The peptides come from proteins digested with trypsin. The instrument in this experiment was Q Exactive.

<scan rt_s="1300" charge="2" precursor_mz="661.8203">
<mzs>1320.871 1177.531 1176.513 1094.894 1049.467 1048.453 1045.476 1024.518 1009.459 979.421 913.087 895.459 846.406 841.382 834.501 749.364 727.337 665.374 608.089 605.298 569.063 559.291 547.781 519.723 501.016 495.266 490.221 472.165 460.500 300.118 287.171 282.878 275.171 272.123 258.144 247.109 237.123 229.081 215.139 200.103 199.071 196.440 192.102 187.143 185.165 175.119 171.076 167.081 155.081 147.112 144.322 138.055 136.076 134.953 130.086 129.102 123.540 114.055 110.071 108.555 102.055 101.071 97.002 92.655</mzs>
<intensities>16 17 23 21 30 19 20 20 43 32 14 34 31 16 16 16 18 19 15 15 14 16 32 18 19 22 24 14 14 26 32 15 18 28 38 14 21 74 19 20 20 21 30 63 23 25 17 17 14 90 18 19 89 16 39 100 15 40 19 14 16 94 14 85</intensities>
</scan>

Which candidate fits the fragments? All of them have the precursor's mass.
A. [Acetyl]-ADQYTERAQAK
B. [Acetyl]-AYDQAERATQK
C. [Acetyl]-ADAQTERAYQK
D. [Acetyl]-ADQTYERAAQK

Answer: C ([Acetyl]-ADAQTERAYQK).

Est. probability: 0.99
Ions assigned: {"101.071": "imm Q", "102.055": "imm E", "114.055": "b1", "129.102": "y1-H2O", "130.086": "y1-NH3", "136.076": "imm Y", "147.112": "y1", "229.081": "b2", "258.144": "y2-NH3", "272.123": "a3", "275.171": "y2", "300.118": "b3", "547.781": "y9 2+", "605.298": "y10 2+", "665.374": "y5", "895.459": "y7", "1176.513": "b10"}